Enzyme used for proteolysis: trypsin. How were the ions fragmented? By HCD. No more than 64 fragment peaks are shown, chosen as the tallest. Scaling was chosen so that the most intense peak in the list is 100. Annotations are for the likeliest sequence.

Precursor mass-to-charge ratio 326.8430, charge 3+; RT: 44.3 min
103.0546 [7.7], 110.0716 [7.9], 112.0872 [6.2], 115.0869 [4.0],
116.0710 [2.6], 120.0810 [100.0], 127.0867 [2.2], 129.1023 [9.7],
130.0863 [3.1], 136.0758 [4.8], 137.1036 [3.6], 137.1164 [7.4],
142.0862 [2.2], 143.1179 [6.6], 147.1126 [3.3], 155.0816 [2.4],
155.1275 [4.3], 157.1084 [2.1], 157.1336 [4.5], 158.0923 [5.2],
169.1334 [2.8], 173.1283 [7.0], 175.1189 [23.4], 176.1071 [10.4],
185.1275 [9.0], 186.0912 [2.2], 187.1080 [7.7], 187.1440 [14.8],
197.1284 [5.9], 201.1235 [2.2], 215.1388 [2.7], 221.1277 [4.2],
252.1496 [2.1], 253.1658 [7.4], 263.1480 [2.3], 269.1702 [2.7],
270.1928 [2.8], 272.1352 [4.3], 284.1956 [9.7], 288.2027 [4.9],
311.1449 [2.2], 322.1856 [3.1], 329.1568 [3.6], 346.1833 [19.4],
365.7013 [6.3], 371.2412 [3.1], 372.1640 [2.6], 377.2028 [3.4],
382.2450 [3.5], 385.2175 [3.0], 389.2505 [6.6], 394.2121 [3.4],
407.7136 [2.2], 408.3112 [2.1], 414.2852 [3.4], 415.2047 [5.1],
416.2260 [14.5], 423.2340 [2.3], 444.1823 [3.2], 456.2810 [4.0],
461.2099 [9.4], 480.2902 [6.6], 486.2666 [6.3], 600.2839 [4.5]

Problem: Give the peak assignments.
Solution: 175.1189 [y1], 346.1833 [y3], 461.2099 [y4], 365.7013 [y6 2+], 416.2260 [y7 2+], 157.1084 [y1-H2O], 158.0923 [y1-NH3], 272.1352 [y2-NH3], 329.1568 [y3-NH3], 444.1823 [y4-NH3], 600.2839 [y5-NH3], 407.7136 [y7-NH3 2+], 221.1277 [a2], 187.1440 [internal TL-CO], 197.1284 [internal TL-H2O], 215.1388 [internal TL], 270.1928 [internal LR], 371.2412 [internal TLR], 385.2175 [internal LRD], 486.2666 [internal TLRD], 112.0872 [imm(R-NH3)], 120.0810 [imm(F)]

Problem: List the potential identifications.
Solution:
* FTLRDGNR	99%

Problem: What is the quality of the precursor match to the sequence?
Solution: The deviation from the calculated m/z of 326.8420 is +3.0 ppm.

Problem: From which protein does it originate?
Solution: Elongation factor Tu, mitochondrial (TUFM, P49411), residues 425 to 432.

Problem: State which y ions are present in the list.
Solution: y1, y3, y4, y6 and y7.